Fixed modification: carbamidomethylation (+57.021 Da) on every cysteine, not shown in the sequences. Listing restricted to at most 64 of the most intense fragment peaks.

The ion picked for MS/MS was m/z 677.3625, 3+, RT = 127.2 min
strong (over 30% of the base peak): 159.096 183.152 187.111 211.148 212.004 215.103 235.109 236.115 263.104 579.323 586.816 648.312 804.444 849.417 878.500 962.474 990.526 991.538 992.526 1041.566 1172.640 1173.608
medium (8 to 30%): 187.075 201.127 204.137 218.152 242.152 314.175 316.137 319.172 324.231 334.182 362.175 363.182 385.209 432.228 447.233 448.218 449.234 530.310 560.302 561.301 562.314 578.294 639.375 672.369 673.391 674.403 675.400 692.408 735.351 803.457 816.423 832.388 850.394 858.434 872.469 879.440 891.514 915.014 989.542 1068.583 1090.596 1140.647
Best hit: GEQGLYPLPLLNSTLDDGK (prob. 90%)
Modifications: none
Theoretical neutral mass: 2029.0368 Da
Precursor mass error: +14.2 ppm
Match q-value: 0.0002
From protein: Paired box protein Pax-8 (PAX8, Q06710)
Location: 257-275
Fragment assignments: [(187.08, "b2"), (187.11, "y2-NH3"), (204.14, "y2"), (578.29, "y11-NH3^2"), (586.82, "y11^2"), (648.31, "y6"), (735.35, "y7"), (858.43, "b8"), (962.47, "y9"), (1068.58, "b10")]

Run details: Source species: Homo sapiens. Recorded for this sample: strain: HK-2; material: cells. Cleaved with trypsin. For these measurements the instrument was Q Exactive and fragmentation was done by HCD.